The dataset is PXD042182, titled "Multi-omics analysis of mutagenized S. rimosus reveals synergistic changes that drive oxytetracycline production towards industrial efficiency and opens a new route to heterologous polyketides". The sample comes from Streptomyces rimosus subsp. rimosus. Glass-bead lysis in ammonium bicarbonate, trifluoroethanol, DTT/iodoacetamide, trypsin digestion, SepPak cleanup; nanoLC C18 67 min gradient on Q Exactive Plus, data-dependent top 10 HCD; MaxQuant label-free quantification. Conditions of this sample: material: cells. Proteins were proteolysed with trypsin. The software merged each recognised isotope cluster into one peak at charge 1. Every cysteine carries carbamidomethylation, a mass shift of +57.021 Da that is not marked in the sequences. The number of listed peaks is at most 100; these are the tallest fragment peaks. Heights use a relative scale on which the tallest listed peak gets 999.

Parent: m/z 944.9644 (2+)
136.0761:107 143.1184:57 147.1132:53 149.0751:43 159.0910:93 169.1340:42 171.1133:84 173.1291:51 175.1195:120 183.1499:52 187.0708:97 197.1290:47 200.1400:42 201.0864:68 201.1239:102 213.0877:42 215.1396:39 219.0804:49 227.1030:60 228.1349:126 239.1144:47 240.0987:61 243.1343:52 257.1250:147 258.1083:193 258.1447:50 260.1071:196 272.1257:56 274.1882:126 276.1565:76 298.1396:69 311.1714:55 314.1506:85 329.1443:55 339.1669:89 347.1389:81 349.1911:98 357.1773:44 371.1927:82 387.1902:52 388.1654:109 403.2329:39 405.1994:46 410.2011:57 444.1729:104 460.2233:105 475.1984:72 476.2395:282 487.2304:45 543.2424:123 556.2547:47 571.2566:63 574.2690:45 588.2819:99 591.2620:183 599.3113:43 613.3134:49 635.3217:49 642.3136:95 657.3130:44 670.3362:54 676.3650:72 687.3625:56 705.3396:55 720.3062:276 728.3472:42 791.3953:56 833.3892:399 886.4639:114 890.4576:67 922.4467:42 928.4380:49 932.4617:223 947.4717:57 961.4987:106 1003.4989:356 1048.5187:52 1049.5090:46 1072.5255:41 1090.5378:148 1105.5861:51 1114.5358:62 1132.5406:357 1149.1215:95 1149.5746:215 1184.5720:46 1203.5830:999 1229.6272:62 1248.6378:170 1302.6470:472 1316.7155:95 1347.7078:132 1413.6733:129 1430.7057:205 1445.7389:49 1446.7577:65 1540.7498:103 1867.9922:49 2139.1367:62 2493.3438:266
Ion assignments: imm(W) 159.0910, y1 175.1195, b2 201.0864, b3-18 240.0987, b3 258.1083, y2 274.1882, y6 676.3650, y7 791.3953, y8 890.4576, b8 928.4380, y9 961.4987, y10-18 1072.5255, y10 1090.5378, y12 1316.7155, y13 1445.7389
Candidate peptides:
1. AEGWELLEAVDSVTDVR (0.90)
Modified residues: none
Monoisotopic mass: 1887.9214 Da
Precursor mass error: -3.8 ppm
Explained intensity: 12%
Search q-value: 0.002
Species: Streptomyces rimosus